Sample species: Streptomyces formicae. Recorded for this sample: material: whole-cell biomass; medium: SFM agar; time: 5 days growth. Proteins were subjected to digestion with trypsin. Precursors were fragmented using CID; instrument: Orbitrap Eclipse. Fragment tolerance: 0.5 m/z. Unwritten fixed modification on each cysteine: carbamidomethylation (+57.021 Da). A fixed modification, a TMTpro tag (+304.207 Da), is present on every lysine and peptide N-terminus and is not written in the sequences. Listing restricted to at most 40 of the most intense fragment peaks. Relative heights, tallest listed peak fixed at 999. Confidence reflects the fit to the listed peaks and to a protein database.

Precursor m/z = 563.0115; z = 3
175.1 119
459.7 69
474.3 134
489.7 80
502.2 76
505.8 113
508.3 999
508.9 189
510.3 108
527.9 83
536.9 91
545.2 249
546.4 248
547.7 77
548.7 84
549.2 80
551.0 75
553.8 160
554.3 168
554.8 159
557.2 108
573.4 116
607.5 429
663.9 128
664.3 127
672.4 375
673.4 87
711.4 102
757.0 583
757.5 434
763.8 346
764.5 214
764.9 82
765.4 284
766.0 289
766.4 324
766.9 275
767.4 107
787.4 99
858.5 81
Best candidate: RLLAAADVVIADR
Reliability: 99%
Other possibilities: none close
Modified residues: only the fixed ones | Molecular formula: C68[13C]7H132N20[15N]2O21 | Precursor error: +0.8 ppm | Protein match: Siroheme synthase (KY5_1339c, A0A291Q4C4) | Location: 191-203 | Species: Streptomyces formicae | Measured neutral mass: 1686.013 Da | Order taken from the database: R1-A5, A11-D12
What each peak is:
mz,ion
175.1,y1+
474.3,y4+
508.3,b7++
573.4,y5+
607.5,b9++
663.9,b10++
672.4,y6+
673.4,y6+ iso1
757.0,b12++
787.4,y7+
858.5,y8+